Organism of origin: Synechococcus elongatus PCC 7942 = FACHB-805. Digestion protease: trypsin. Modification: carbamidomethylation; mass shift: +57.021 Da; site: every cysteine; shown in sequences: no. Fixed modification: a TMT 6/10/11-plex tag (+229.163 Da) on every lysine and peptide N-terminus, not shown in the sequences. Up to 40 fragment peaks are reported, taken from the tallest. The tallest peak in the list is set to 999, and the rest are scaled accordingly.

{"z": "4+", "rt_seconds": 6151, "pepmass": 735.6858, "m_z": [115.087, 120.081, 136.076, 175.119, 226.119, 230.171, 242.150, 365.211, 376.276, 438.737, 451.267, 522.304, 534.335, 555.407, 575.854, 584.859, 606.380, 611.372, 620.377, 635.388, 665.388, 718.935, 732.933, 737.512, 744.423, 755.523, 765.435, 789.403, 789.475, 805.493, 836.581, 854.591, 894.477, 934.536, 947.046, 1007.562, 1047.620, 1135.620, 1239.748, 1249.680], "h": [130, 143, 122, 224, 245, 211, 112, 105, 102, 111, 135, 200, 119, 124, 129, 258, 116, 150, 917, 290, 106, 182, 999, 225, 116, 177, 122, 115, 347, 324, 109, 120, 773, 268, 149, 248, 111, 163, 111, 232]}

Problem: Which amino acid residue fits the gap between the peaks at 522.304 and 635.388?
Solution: Between the peaks lies a gap of 113.084, matching leucine or isoleucine (L/I), for which the residue mass is 113.084.

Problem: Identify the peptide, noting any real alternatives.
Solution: HKELTTAPQLLSDLEAVIAYLR
Chance of being right: 90%
Alternative assignments: n/a

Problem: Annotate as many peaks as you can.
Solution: 175.119 y1, 451.267 y3, 522.304 y4, 635.388 y5, 805.493 y7, 934.536 y8, 1047.620 y9, 1249.680 y11, 534.335 b5++, 584.859 b6++, 1239.748 b7, 620.377 b7++, 732.933 b9++, 789.475 b10++, 947.046 b13++, 575.854 b6-H2O++, 611.372 b7-H2O++, 226.119 internal-PQ, 242.150 internal-QL, 136.076 imm. Y, 230.171 intact tag

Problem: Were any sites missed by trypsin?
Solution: 1: after K2.